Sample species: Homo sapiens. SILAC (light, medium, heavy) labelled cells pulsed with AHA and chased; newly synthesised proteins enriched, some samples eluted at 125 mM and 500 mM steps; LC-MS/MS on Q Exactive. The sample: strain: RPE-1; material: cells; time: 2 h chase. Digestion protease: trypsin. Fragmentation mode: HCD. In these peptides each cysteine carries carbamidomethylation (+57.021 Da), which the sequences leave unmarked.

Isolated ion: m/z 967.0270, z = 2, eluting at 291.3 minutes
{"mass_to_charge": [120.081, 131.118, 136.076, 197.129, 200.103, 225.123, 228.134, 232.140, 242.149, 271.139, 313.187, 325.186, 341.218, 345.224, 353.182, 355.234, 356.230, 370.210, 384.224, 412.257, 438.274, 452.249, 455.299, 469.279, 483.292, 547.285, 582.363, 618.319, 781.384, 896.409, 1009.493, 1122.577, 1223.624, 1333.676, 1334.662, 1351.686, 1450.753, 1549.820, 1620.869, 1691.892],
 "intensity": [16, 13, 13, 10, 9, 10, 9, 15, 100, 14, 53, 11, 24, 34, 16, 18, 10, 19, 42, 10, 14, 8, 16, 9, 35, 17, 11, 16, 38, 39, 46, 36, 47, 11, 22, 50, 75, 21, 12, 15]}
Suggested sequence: LQAAVVQTLIDYASDIGR (prob. 0.99)
Cleavages seen: 14 of 17
Species: Homo sapiens
Precursor neutral mass: 1932.039 Da
Annotated peaks:
* 232.140 = y(2) +GR
* 345.224 = y(3) +I
* 547.285 = y(5) +SD
* 618.319 = y(6) +A
* 781.384 = y(7) +Y
* 896.409 = y(8) +D
* 1009.493 = y(9) +I
* 1122.577 = y(10) +L
* 1223.624 = y(11) +T
* 1351.686 = y(12) +Q
* 1450.753 = y(13) +V
* 1549.820 = y(14) +V
* 1620.869 = y(15) +A
* 1691.892 = y(16) +A
* 242.149 = b(2) +LQ
* 313.187 = b(3) +A
* 384.224 = b(4) +A
* 483.292 = b(5) +V
* 582.363 = b(6) +V
* 1333.676 = y(12)-H2O
* 1334.662 = y(12)-NH3
* 225.123 = b(2)-NH3
* 356.230 = a(4)
* 455.299 = a(5)
* 200.103 = internal QA
* 228.134 = internal VQ
* 271.139 = internal QAA
* 341.218 = internal AAVV
* 370.210 = internal QAAV
* 136.076 = Y immonium